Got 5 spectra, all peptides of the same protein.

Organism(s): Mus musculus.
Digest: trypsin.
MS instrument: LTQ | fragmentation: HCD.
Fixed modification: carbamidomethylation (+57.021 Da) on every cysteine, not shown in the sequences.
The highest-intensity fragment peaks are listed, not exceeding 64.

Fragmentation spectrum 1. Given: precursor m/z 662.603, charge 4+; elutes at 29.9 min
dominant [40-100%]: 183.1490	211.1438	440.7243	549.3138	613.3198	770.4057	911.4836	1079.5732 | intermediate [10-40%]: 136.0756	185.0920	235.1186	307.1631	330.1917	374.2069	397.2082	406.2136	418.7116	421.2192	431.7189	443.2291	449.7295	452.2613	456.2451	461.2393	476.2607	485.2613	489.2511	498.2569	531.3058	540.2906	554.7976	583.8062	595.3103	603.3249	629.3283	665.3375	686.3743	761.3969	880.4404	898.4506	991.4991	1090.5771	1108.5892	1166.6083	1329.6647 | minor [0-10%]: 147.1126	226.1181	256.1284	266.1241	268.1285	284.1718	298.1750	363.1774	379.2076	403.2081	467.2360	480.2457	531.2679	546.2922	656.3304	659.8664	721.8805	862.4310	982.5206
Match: HPLHQPTSPLPLYSPAPQHPPAHK
Confidence in the match: 99%
Annotated peaks: imm. Y at 136.0756, y1+ at 147.1126, int. PL-CO at 183.1490, int. SP at 185.0920, int. PL at 211.1438, int. QP at 226.1181, b2+ at 235.1186, int. SPA at 256.1284, int. HQ at 266.1241, y2+ at 284.1718, int. SPL at 298.1750, b5++ at 307.1631, b3-H2O+ at 330.1917, int. HQP at 363.1774, int. PLY at 374.2069, int. LHQ at 379.2076, b7-H2O++ at 397.2082, int. HPPA at 403.2081, b7++ at 406.2136, b8-H2O++ at 440.7243, b8++ at 449.7295, y4+ at 452.2613, y8++ at 456.2451, int. PLYS at 461.2393, int. PLHQ at 476.2607, b4+ at 485.2613, b9-H2O++ at 489.2511, b9++ at 498.2569, int. PAPQH at 531.2679, y10++ at 540.2906, y5+ at 549.3138, b10++ at 554.7976, y11++ at 583.8062, b5-H2O+ at 595.3103, b11++ at 603.3249, b5+ at 613.3198, int. PLYSPA at 629.3283, y12-H2O++ at 656.3304, b12++ at 659.8664, y12++ at 665.3375, y6+ at 686.3743, y13++ at 721.8805, y14-H2O++ at 761.3969, y14++ at 770.4057, b8-H2O+ at 880.4404, b8+ at 898.4506, y8+ at 911.4836, y9+ at 982.5206, y10+ at 1079.5732, b10-H2O+ at 1090.5771, b10+ at 1108.5892, y11+ at 1166.6083, y12+ at 1329.6647

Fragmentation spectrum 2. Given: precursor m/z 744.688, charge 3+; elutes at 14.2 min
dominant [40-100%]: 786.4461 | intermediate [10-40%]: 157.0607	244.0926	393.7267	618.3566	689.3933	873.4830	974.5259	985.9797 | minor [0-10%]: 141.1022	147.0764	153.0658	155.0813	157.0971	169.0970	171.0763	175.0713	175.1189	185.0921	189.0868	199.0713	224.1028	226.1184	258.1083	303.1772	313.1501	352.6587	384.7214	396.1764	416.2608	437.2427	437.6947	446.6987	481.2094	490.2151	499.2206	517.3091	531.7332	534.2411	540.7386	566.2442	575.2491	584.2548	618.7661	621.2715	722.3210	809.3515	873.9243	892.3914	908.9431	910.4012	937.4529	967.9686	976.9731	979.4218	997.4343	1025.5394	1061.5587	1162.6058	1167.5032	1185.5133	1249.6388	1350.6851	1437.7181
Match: SSSPGAGGGHSTSTSTSPATTLQR
Confidence in the match: 99%
Annotated peaks: int. PA-CO at 141.1022, a2+ at 147.0764, int. PG at 155.0813, b2-H2O+ at 157.0607, int. SP-CO at 157.0971, int. PA at 169.0970, int. ST-H2O at 171.0763, b2+ at 175.0713, y1+ at 175.1189, int. SP at 185.0921, int. ST at 189.0868, int. PGA at 226.1184, b3-H2O+ at 244.0926, y2+ at 303.1772, int. SPGA at 313.1501, y7-H2O++ at 384.7214, y7++ at 393.7267, y3+ at 416.2608, y8++ at 437.2427, y4+ at 517.3091, y5+ at 618.3566, y6+ at 689.3933, y7+ at 786.4461, y8+ at 873.4830, y19++ at 908.9431, y20++ at 937.4529, y9+ at 974.5259, y21-H2O++ at 976.9731, y21++ at 985.9797, y10+ at 1061.5587, y11+ at 1162.6058, y12+ at 1249.6388, y13+ at 1350.6851, y14+ at 1437.7181

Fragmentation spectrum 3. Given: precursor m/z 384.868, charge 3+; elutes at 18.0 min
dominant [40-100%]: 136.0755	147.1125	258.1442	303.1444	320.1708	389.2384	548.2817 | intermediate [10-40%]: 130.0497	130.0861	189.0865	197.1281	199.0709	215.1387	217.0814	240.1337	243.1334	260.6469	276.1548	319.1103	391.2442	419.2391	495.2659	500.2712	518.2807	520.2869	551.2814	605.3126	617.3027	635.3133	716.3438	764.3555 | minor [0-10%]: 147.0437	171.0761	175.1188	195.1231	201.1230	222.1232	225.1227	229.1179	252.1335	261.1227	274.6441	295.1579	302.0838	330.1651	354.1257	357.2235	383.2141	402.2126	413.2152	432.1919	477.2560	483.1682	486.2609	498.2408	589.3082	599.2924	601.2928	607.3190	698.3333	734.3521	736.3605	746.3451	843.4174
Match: YRVESELEK
Confidence in the match: 99%
Annotated peaks: y1-NH3+ at 130.0861, imm. Y at 136.0755, y1+ at 147.1125, int. ES-CO at 189.0865, y3++ at 195.1231, int. ES-H2O at 199.0709, int. VE-CO at 201.1230, int. EL-CO at 215.1387, int. ES at 217.0814, int. EL-H2O at 225.1227, int. VE at 229.1179, int. EL at 243.1334, y2-H2O+ at 258.1442, b4++ at 274.6441, y2+ at 276.1548, b2-NH3+ at 303.1444, b2+ at 320.1708, int. SEL at 330.1651, y3+ at 389.2384, a3+ at 391.2442, b3-NH3+ at 402.2126, b3+ at 419.2391, y8-H2O++ at 486.2609, y8++ at 495.2659, y4-H2O+ at 500.2712, y4+ at 518.2807, a4+ at 520.2869, b4+ at 548.2817, y5+ at 605.3126, a5+ at 607.3190, b5-H2O+ at 617.3027, b5+ at 635.3133, y6-H2O+ at 716.3438, y6+ at 734.3521, a6+ at 736.3605, b6-H2O+ at 746.3451, b6+ at 764.3555

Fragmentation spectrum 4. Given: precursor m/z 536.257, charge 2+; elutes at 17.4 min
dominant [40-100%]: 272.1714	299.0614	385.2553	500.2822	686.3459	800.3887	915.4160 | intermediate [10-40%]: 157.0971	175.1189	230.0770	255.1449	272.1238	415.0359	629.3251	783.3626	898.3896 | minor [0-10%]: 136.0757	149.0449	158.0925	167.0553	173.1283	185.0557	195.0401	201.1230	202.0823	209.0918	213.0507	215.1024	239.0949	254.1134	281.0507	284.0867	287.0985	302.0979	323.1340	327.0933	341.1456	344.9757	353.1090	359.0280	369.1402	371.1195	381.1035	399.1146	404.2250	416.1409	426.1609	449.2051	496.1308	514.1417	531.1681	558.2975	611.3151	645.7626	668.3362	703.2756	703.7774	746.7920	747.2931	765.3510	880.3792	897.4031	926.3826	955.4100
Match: GVDNGEDIPR
Confidence in the match: 99%
Annotated peaks: b2+ at 157.0971, y1-NH3+ at 158.0925, y1+ at 175.1189, int. DN-CO at 202.0823, int. VD at 215.1024, int. DN at 230.0770, b3-H2O+ at 254.1134, y2-NH3+ at 255.1449, b3+ at 272.1238, y2+ at 272.1714, int. GED-H2O at 284.0867, int. DNG at 287.0985, int. GED at 302.0979, b4-NH3+ at 369.1402, y3+ at 385.2553, int. DNGE at 416.1409, b5-NH3+ at 426.1609, y8-H2O++ at 449.2051, y4+ at 500.2822, y5-H2O+ at 611.3151, y5+ at 629.3251, y6-H2O+ at 668.3362, y6+ at 686.3459, y7-NH3+ at 783.3626, y7+ at 800.3887, y8-NH3+ at 898.3896, y8+ at 915.4160

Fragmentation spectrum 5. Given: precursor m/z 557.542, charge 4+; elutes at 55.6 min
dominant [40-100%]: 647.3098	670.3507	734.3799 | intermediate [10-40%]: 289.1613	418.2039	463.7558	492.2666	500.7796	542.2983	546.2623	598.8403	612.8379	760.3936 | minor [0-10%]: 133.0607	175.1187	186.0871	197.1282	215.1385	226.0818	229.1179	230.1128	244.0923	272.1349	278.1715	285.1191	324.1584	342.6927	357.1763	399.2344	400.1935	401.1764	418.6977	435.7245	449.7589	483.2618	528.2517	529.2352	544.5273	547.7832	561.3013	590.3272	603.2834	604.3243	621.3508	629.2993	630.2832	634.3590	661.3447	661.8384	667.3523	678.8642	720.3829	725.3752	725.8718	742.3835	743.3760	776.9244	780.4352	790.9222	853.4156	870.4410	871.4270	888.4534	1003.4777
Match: RRIEELEGQLDQLTQENR
Confidence in the match: 99%
Annotated peaks: y1+ at 175.1187, int. GQ at 186.0871, int. LT-H2O at 197.1282, int. LT at 215.1385, int. LD at 229.1179, int. TQ at 230.1128, int. DQ at 244.0923, y2-NH3+ at 272.1349, b4++ at 278.1715, y2+ at 289.1613, y5++ at 324.1584, b5++ at 342.6927, int. QLD at 357.1763, b6++ at 399.2344, y3-H2O+ at 400.1935, y3-NH3+ at 401.1764, y3+ at 418.2039, y7-H2O++ at 435.7245, b7++ at 463.7558, b8-H2O++ at 483.2618, b8++ at 492.2666, y4-H2O+ at 528.2517, y4-NH3+ at 529.2352, y4+ at 546.2623, b9-NH3++ at 547.7832, b14+++ at 561.3013, b10-NH3++ at 604.3243, b10++ at 612.8379, y5-H2O+ at 629.2993, y5-NH3+ at 630.2832, y5+ at 647.3098, b11-H2O++ at 661.3447, b11-NH3++ at 661.8384, b5-NH3+ at 667.3523, b11++ at 670.3507, b12-H2O++ at 725.3752, b12-NH3++ at 725.8718, b12++ at 734.3799, y6-H2O+ at 742.3835, y6+ at 760.3936, b6-NH3+ at 780.4352, b13++ at 790.9222, y7-H2O+ at 870.4410, y7-NH3+ at 871.4270, y7+ at 888.4534, y8+ at 1003.4777

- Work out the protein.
  IQ motif and SEC7 domain-containing protein 2 (Iqsec2, Q5DU25).

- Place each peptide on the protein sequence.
  RRIEELEGQLDQLTQENR (42-59), SSSPGAGGGHSTSTSTSPATTLQR (212-235), GVDNGEDIPR (907-916), YRVESELEK (1079-1087), HPLHQPTSPLPLYSPAPQHPPAHK (1349-1372).

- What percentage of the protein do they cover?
  85 of its 1478 residues (6%).